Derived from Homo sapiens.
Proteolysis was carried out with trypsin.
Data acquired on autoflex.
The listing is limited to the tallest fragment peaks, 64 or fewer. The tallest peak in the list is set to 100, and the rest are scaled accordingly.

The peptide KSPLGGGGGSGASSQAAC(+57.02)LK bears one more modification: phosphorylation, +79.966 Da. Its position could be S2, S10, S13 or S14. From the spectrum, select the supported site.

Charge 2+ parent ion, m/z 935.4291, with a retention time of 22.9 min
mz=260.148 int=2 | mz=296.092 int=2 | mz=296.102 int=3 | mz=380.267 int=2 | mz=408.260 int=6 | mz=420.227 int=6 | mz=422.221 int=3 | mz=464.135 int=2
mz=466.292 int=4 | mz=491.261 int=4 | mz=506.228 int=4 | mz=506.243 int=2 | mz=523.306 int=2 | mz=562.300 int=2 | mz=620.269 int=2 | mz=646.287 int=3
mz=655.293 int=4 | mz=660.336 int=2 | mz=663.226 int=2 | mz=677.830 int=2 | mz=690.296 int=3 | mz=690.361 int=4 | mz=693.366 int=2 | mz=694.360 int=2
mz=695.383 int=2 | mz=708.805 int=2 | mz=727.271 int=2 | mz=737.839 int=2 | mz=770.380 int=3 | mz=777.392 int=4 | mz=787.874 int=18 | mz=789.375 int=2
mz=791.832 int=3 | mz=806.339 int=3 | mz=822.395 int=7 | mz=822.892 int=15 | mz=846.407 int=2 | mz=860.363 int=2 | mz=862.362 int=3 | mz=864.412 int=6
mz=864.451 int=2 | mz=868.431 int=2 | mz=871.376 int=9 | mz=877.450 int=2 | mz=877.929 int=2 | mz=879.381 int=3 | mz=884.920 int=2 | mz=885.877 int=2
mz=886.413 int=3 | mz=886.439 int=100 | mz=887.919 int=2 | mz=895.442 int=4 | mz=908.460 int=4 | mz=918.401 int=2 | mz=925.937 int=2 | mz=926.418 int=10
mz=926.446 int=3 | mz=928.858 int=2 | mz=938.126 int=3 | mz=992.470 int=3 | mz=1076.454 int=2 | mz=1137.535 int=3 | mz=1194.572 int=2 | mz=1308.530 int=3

The signal assigned to b2 at 296.102, b4 at 506.243 and y18²⁺ at 787.874 is compatible with S2 and not with S10. Checked against b2 at 296.102, y18²⁺ at 787.874 and y8 at 864.412: S2 fits, no fit for S13. Judged by y7 at 777.392, y18²⁺ at 787.874 and y8 at 864.412, the fit is to S2 and not to S14. The modification sits at S2, so the peptide is KS(+79.97)PLGGGGGSGASSQAAC(+57.02)LK.

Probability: 99%
Assigned peaks: b2 296.102, b4-H3PO4 408.260, y3 420.227, y4 491.261, b4 506.243, y5 562.300, b6 620.269, b16²⁺ 690.296, y6 690.361, b9-H3PO4 693.366, y7 777.392, y18²⁺ 787.874, y19-H3PO4²⁺ 822.395, y8-H2O 846.407, b10-H2O 860.363, b19²⁺ 862.362, y8 864.412, y19²⁺ 871.376, prec-H3PO4²⁺ 886.439, b12-H3PO4 908.460, prec-H2O²⁺ 926.418, y10 992.470, b13-NH3 1076.454, b15 1308.530